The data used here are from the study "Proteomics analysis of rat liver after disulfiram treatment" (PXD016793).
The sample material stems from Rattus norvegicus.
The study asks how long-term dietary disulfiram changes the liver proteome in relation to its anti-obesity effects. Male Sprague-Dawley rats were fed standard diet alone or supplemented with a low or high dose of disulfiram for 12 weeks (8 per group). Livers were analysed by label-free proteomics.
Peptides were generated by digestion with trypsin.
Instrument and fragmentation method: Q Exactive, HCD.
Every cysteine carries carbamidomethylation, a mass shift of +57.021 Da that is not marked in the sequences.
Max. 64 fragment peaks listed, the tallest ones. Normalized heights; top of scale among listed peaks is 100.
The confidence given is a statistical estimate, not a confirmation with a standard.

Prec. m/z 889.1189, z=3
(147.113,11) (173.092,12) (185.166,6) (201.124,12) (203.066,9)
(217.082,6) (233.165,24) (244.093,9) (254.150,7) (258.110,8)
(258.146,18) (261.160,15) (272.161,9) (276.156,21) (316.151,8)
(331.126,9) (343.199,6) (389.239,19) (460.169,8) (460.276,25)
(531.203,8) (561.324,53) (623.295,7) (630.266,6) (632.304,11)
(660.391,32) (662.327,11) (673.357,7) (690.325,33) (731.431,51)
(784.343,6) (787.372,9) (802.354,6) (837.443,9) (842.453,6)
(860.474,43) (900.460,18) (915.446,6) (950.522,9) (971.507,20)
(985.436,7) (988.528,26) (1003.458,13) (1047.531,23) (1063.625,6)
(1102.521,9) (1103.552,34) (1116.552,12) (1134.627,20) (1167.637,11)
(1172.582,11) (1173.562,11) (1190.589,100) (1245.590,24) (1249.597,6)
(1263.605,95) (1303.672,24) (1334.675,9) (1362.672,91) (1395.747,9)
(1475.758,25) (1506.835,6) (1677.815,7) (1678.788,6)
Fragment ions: y1 147.113, internal-TA 173.092, internal-IS 201.124, internal-SD 203.066, internal-SE 217.082, a2 233.165, internal-DQ 244.093, internal-QE 258.110, y2-H2O 258.146, b2 261.160, y5-H2O++ 272.161, y2 276.156, internal-SEV 316.151, internal-SDQ 331.126, internal-AVTA 343.199, y3 389.239, internal-SDQE 460.169, y4 460.276, y5 561.324, b10-H2O++ 623.295, b10++ 632.304, y6 660.391, a5 662.327, internal-PIFSEV 673.357, b5 690.325, y7 731.431, b6 787.372, y8-H2O 842.453, y8 860.474, b7 900.460, y9-NH3 971.507, y9 988.528, b8 1047.531, y10 1103.552, b9-H2O 1116.552, y11-H2O 1172.582, y11-NH3 1173.562, y11 1190.589, b10-H2O 1245.590, b10 1263.605, y12 1303.672, a11 1334.675, b11 1362.672, b12 1475.758, b14 1677.815
Proposed peptides:
1. LFYEHPIFSEVISDQEAVTAIEK (secure)
Modified residues: none
Elemental formula: C123H185N27O39
Theoretical neutral mass: 2664.3323 Da
Precursor error: +1.0 ppm
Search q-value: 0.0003
Source protein: L-serine dehydratase/L-threonine deaminase (Sds, P09367)
Location: 271-293
Observed mass: 2664.335 Da